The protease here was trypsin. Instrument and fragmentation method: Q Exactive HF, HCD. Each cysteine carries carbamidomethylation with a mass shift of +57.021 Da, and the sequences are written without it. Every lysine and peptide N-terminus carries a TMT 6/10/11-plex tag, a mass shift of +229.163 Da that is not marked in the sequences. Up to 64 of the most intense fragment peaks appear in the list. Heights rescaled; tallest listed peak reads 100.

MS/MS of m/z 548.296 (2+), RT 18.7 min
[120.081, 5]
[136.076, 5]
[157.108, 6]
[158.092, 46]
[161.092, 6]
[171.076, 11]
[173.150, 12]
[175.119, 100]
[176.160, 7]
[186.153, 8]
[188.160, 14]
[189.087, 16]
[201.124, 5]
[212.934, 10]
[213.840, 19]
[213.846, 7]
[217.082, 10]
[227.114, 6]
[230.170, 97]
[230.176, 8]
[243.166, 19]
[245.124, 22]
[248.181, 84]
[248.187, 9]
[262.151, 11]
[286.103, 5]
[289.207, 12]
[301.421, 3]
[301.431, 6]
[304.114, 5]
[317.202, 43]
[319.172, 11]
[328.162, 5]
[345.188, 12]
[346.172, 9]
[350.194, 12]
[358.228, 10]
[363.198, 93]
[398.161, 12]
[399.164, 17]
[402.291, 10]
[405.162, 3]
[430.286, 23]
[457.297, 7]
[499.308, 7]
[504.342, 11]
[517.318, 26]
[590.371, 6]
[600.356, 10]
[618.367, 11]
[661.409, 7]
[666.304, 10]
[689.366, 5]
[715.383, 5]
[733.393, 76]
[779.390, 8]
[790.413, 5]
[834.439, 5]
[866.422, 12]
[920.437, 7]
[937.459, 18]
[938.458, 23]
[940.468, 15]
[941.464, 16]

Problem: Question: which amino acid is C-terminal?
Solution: Arginine [R].

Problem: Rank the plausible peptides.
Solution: SLSTDTSR
Assignment confidence: 0.99
Other contenders: none found

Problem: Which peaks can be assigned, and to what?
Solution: 175.12 y1+ +R, 262.15 y2+ +S, 363.20 y3+ +T, 666.30 y6+ +STD, 779.39 y7+ +L, 317.20 b1+ +S, 430.29 b2+ +L, 517.32 b3+ +S, 618.37 b4+ +T, 733.39 b5+ +D, 834.44 b6+ +T, 157.11 y1-H2O+, 158.09 y1-NH3+, 245.12 y2-NH3+, 345.19 y3-H2O+, 346.17 y3-NH3+, 499.31 b3-H2O+, 600.36 b4-H2O+, 715.38 b5-H2O+, 289.21 a1+, 402.29 a2+, 590.37 a4+, 161.09 internal-ST-CO, 171.08 internal-ST-H2O, 189.09 internal-ST, 201.12 internal-LS, 217.08 internal-TD, 286.10 internal-STD-H2O, 304.11 internal-STD, 405.16 internal-STDT, 230.17 whole tag

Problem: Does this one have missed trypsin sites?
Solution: Zero.

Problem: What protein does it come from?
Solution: Testis-expressed protein 2 (Tex2, Q6ZPJ0), residues 219 to 226.

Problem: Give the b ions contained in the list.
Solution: b1, b2, b3, b4, b5 and b6.

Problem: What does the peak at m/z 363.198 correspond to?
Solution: The peak at m/z 363.198 is y3+: the last 3 residues (TSR), charge 1+.